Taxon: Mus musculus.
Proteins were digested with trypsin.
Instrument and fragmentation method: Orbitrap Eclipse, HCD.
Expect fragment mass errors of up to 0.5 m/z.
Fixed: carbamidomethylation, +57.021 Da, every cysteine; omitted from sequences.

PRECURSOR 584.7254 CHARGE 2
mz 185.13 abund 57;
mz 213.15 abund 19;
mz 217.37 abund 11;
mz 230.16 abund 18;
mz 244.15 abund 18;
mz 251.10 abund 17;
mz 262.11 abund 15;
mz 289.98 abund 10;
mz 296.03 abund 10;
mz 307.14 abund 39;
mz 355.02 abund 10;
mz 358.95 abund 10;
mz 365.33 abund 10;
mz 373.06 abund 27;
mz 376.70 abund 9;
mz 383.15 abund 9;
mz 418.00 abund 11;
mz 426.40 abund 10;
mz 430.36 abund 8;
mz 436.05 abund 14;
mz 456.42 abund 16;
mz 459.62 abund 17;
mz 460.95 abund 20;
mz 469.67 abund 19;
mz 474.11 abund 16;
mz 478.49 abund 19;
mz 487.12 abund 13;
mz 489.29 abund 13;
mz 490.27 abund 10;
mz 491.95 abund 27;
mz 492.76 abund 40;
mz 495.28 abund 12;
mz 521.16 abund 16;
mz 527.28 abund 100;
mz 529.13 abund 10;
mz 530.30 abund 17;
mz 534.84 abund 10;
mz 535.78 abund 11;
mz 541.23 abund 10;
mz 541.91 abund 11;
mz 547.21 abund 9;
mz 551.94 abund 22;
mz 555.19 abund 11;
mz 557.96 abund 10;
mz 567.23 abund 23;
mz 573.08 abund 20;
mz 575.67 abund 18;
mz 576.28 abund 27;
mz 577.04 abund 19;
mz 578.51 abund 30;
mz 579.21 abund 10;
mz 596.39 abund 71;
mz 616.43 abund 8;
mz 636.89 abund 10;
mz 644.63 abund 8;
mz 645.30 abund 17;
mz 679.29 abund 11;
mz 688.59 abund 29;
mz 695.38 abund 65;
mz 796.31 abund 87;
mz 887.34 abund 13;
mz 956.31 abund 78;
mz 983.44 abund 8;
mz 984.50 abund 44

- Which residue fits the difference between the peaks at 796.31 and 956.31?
  Gap 160.00: cysteine (C) with carbamidomethylation, residue mass 160.03.

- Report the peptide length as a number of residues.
  The peptide has 9 residues.

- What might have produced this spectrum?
  DPCTVCECK
Assignment confidence: 99%

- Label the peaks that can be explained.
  {"185.13": "a2", "213.15": "b2", "307.14": "y2", "355.02": "b3-H2O", "373.06": "b3", "436.05": "y3", "474.11": "b4", "527.28": "y8++", "555.19": "b5-H2O", "573.08": "b5", "575.67": "precursor-H2O++", "579.21": "y4-NH3", "596.39": "y4", "695.38": "y5", "796.31": "y6", "956.31": "y7"}

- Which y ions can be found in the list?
  y2, y3, y4, y5, y6, y7 and y8.

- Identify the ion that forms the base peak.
  That peak, m/z 527.28, is y8++: the last 8 residues (PCTVCECK), charge 2+.